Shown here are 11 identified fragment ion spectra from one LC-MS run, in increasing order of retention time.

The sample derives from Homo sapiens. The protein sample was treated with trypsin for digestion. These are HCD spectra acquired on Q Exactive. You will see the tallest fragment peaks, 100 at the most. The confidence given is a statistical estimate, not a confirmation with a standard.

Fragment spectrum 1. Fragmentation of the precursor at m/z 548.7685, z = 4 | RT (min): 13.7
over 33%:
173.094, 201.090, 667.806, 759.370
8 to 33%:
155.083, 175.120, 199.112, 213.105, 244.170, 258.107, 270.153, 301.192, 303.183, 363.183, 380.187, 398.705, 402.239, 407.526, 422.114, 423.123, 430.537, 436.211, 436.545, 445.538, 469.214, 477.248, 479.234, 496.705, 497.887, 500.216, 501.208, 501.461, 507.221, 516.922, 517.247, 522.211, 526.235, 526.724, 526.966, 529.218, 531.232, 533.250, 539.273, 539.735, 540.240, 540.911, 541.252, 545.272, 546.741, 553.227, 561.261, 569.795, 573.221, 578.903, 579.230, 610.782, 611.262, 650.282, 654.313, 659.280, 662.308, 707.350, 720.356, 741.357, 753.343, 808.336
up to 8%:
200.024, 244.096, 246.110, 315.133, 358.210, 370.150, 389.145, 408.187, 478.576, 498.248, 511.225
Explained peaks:
y1: 175.120
y2: 303.183
y6++: 380.187
b10+++: 407.526
b11+++: 445.538
b8-H2O++: 469.214
b5-NH3: 541.252
b9++: 546.741
y4: 561.261
b10++: 610.782
b11-NH3++: 659.280
y5: 662.308
b11++: 667.806
y6-H2O: 741.357
y12++: 753.343
y6: 759.370
Sequences that fit:
  KQVDSEHMHQNVPTEEQR | 99%
Intensity explained: 32%; Protein's organism: Homo sapiens; Observed mass: 2191.045 Da

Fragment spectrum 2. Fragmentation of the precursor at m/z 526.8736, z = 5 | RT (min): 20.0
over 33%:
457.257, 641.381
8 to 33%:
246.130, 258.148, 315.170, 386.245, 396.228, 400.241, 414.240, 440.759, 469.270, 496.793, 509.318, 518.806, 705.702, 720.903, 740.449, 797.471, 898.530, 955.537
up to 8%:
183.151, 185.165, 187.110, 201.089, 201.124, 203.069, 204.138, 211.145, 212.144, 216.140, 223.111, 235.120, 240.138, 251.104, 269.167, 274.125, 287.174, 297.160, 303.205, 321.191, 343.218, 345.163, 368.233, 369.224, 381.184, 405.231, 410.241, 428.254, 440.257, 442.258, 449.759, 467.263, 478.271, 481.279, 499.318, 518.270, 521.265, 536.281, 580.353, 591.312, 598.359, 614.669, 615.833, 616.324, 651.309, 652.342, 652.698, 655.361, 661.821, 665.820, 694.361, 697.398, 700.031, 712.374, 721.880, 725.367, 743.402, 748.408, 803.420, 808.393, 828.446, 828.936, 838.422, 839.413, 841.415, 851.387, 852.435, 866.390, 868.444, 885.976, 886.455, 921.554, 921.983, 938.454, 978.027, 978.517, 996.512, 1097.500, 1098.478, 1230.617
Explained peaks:
y2-NH3: 187.110
b2: 201.089
y2: 204.138
y3: 303.205
y4: 440.257
y17+++: 614.669
y11++: 615.833
y18+++: 652.342
y6: 655.361
y19+++: 705.702
y13-NH3++: 712.374
y13++: 720.903
y20+++: 743.402
y15++: 828.446
y16++: 885.976
y18++: 978.027
y9-H2O: 978.517
y9: 996.512
y11: 1230.617
Sequences that fit:
  AEDSIC[+57.0215]LADSKPLPHQNVTNHVGK | 90%
Intensity explained: 12%; Protein's organism: Homo sapiens; Observed mass: 2629.332 Da

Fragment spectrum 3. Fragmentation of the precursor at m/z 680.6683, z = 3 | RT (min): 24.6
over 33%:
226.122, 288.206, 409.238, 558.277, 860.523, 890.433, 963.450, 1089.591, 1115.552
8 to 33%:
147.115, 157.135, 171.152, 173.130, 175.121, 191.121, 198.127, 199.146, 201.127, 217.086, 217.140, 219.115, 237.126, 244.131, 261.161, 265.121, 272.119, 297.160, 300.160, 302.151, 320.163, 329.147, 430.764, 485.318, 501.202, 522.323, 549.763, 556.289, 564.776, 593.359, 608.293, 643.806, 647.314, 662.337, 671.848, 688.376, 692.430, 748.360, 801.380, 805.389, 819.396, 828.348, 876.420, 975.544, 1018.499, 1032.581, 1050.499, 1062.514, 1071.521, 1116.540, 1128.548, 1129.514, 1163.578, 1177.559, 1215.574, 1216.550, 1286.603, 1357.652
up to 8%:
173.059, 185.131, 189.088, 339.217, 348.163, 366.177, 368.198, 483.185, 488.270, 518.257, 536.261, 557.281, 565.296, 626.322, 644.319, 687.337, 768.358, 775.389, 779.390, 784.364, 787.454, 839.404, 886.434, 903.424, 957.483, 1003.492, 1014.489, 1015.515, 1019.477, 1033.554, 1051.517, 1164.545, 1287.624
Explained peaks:
y1: 147.115
a2: 191.121
b2: 219.115
b3-H2O: 302.151
b3: 320.163
y11++: 536.261
y5: 556.289
y12++: 564.776
y13++: 608.293
y14++: 643.806
y6: 687.337
y17++: 779.390
y7: 801.380
y9: 957.483
y10: 1014.489
y11: 1071.521
y12: 1128.548
y13: 1215.574
y14: 1286.603
y15: 1357.652
Sequences that fit:
  AFTYTVAASGGGGVNMGSHQK | 90%
Intensity explained: 16%; Protein's organism: Homo sapiens; Observed mass: 2038.983 Da
Further peaks fit a co-eluting peptide: MLPQAATEDDIR [z=2] - y1 175.121, y2 288.206, y6 748.360, y7 819.396, y8 890.433, y9 1018.499, y10 1115.552

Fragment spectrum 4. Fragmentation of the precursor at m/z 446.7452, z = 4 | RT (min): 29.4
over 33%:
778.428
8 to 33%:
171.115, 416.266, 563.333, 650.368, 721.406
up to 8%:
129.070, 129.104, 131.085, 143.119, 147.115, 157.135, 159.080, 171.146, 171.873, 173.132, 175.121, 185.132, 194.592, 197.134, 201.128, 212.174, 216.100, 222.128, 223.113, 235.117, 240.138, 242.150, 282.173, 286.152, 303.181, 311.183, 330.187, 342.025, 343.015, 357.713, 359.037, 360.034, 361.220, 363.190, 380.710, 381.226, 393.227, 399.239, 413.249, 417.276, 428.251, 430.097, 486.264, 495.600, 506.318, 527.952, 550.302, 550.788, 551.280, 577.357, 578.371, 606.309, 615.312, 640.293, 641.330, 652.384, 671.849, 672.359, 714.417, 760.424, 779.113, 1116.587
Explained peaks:
a2: 157.135
y1: 175.121
b2: 185.132
y6++: 357.713
y3: 393.227
y8++: 486.264
y4: 506.318
y9++: 550.788
y5: 577.357
y10-H2O++: 606.309
y10++: 615.312
y11++: 671.849
y6: 714.417
Sequences that fit:
  AIEKLEEEQHALFAR | 90%
Intensity explained: 10%; Protein's organism: Homo sapiens; Observed mass: 1782.952 Da

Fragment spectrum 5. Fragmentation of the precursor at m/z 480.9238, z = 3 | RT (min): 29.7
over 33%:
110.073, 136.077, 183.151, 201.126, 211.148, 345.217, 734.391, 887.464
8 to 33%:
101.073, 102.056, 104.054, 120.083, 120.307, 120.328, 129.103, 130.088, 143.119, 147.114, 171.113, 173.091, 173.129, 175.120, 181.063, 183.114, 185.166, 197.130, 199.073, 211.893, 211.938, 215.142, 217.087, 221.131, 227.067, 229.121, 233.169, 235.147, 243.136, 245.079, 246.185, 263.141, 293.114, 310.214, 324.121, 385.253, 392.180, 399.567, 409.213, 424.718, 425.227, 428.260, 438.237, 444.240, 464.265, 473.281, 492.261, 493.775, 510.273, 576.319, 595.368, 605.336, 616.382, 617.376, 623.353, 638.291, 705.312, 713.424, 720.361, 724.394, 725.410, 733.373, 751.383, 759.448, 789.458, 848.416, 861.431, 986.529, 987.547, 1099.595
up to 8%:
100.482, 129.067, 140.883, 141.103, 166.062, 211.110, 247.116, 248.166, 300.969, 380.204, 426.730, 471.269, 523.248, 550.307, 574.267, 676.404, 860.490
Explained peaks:
a1: 102.056
imm H: 110.073
y1-H2O: 129.103
y1-NH3: 130.088
imm Y: 136.077
y1: 147.114
a2: 217.087
b2-H2O: 227.067
b2: 245.079
y2: 248.166
internal PIV: 310.214
b3-H2O: 324.121
y3: 345.217
y7++: 444.240
y4-H2O: 464.265
internal PIVY: 473.281
y8++: 493.775
y9++: 550.307
y5: 595.368
y6: 724.394
y7: 887.464
y8: 986.529
y9: 1099.595
Sequences that fit:
  EDPIVYEIHPTK | 99%
Intensity explained: 28%; Protein's organism: Homo sapiens; Observed mass: 1439.750 Da

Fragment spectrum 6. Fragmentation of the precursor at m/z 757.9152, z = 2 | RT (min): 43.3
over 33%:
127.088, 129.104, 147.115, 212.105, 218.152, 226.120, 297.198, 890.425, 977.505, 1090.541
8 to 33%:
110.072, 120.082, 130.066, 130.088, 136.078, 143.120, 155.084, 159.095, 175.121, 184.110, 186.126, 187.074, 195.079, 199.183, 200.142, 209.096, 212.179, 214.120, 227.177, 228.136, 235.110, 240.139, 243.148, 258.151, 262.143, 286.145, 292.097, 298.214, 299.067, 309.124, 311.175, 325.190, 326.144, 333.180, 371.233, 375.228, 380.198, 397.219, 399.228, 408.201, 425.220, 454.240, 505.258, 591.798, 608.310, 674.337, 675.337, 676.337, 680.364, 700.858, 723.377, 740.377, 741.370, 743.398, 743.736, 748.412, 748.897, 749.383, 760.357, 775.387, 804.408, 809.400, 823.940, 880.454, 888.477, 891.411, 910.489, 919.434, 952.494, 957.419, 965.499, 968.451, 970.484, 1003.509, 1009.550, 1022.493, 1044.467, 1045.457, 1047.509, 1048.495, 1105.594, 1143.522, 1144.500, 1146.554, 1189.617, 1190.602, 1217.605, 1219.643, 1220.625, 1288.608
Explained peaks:
y1: 175.121
a2: 199.183
b2: 227.177
b3: 298.214
y5: 676.337
parent-H2O++: 748.897
parent-NH3++: 749.383
y6: 804.408
y7: 919.434
y8: 1047.509
y9: 1146.554
y10: 1217.605
Sequences that fit:
  LLAAVQDQC[+57.0215]VEIR | 90%
Intensity explained: 10%; Protein's organism: Homo sapiens; Observed mass: 1513.816 Da

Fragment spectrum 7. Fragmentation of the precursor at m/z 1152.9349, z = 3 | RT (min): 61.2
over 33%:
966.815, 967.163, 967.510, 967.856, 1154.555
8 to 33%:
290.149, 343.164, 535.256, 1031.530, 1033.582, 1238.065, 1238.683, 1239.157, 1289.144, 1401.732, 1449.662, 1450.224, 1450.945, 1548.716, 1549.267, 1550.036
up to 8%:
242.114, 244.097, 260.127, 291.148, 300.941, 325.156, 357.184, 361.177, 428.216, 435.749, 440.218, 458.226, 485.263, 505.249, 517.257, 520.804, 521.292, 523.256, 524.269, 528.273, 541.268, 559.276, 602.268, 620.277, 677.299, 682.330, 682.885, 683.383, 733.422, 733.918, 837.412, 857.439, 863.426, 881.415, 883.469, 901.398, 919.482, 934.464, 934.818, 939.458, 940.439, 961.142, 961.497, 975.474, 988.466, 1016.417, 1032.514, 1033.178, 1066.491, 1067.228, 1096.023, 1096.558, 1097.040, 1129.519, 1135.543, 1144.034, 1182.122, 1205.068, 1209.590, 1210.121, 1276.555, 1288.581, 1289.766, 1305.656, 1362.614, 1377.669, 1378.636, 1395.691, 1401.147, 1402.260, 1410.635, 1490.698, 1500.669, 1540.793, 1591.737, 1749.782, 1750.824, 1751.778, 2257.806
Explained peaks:
b3-H2O: 242.114
b3: 260.127
y2: 290.149
b4-H2O: 343.164
b4: 361.177
y7++: 435.749
b5-H2O: 440.218
b5: 458.226
y9++: 520.804
b6-H2O: 541.268
b6: 559.276
y12++: 682.885
y12++ iso1: 683.383
y13++: 733.422
y13++ iso1: 733.918
b9-H2O: 863.426
y16++: 883.469
y19++: 1031.530
b12: 1096.558
b13-H2O: 1135.543
b15-H2O: 1377.669
b15-NH3: 1378.636
b15: 1395.691
Sequences that fit:
  TASTPTPPQTGGGLEPQANGETPQVAVIVRPDDR | 90%
Intensity explained: 15%; Protein's organism: Homo sapiens; Observed mass: 3455.783 Da

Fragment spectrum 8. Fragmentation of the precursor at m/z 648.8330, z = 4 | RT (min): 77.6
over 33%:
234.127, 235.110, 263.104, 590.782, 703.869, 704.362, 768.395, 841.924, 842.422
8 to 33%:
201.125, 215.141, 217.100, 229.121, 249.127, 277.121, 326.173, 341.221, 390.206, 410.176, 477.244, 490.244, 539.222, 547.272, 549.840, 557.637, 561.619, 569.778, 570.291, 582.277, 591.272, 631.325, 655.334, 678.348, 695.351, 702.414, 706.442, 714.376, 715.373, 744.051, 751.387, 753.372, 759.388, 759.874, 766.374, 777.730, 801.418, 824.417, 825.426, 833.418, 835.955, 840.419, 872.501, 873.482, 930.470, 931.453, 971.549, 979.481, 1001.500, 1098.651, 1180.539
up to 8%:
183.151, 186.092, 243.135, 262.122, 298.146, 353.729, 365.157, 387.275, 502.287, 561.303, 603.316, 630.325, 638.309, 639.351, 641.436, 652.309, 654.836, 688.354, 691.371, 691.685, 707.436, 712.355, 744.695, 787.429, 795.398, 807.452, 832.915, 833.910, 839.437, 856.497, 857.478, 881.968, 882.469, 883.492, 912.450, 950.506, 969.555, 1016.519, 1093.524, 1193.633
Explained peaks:
a2: 234.127
y4-NH3++: 243.135
b2: 262.122
y3: 387.275
y10++: 569.778
y12++: 654.836
y12++ iso1: 655.334
y19+++: 691.371
y13++: 712.355
y6: 714.376
y21+++: 744.051
y14-H2O++: 759.874
y22+++: 777.730
y7: 801.418
y15++: 825.426
y16++: 881.968
y16++ iso1: 882.469
y8-H2O: 912.450
y8: 930.470
b18-NH3++: 931.453
y17++: 950.506
b19-H2O++: 979.481
y9: 1001.500
Sequences that fit:
  NFTSAGDHIIIDGLHAESPDDLVR | 99%
Intensity explained: 20%; Protein's organism: Homo sapiens; Observed mass: 2591.303 Da

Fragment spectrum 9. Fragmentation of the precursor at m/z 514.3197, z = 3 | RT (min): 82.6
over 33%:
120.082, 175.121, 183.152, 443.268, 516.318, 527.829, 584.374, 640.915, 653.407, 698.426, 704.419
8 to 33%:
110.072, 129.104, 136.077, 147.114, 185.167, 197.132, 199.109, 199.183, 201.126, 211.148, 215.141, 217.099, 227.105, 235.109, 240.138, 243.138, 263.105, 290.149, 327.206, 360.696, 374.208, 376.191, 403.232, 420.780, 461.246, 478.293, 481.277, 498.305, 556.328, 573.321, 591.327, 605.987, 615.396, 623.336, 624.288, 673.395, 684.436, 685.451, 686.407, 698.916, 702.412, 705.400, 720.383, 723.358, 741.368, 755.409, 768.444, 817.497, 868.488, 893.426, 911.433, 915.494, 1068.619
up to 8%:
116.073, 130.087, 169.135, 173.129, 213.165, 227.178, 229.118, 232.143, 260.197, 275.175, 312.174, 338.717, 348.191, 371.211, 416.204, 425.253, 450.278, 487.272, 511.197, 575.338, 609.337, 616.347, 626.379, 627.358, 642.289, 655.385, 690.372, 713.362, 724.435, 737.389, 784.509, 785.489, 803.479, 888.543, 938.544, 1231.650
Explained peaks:
imm H: 110.072
y1-H2O: 129.104
y1-NH3: 130.087
y1: 147.114
y3: 275.175
y7++: 327.206
y5: 443.268
b6-H2O: 573.321
b6: 591.327
y13-H2O++: 615.396
y7: 653.407
b7-H2O: 686.407
b7: 704.419
y8: 724.435
b8: 817.497
b9: 888.543
Sequences that fit:
  VHGPLSLLAPLPAAGK | 90%
Intensity explained: 21%; Protein's organism: Homo sapiens; Observed mass: 1539.937 Da

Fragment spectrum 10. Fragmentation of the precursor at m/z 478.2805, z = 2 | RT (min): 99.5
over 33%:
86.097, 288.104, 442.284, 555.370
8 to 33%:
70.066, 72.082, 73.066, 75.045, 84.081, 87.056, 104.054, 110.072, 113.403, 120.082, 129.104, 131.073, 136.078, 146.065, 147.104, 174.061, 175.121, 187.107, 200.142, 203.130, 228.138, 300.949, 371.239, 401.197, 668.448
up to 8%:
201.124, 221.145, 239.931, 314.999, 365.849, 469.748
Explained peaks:
imm P: 70.066
imm V: 72.082
imm L/I: 86.097
imm N: 87.056
imm M: 104.054
a1: 146.065
b1: 174.061
y1: 175.121
internal NI-CO: 200.142
internal NI: 228.138
b2: 288.104
y3: 371.239
b3: 401.197
y4: 442.284
y5: 555.370
y6: 668.448
Sequences that fit:
  [+42.0106]-MNILAPVR | 99%
Intensity explained: 67%; Protein's organism: Homo sapiens; Observed mass: 954.546 Da

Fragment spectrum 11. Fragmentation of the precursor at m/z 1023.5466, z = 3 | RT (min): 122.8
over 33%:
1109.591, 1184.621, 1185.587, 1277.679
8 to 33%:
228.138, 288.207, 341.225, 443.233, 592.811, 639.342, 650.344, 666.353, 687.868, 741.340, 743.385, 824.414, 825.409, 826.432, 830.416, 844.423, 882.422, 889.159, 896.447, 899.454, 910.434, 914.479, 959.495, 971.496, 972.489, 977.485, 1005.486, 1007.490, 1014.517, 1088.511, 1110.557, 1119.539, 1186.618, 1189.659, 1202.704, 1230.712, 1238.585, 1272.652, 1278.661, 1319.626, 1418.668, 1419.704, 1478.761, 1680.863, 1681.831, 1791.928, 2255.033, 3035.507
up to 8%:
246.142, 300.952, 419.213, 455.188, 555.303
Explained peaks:
y2: 288.207
b10++: 555.303
y11++: 592.811
b12++: 639.342
y12++: 666.353
b13++: 687.868
b8-NH3: 882.422
y16++: 896.447
b8: 899.454
y8: 959.495
y18-H2O++: 971.496
b10: 1109.591
y11: 1184.621
b12: 1277.679
y16: 1791.928
Sequences that fit:
  HHPQQLSAPLPAPLYSFPGASC[+57.0215]PVLDLR | 90%
Intensity explained: 38%; Protein's organism: Homo sapiens; Observed mass: 3067.618 Da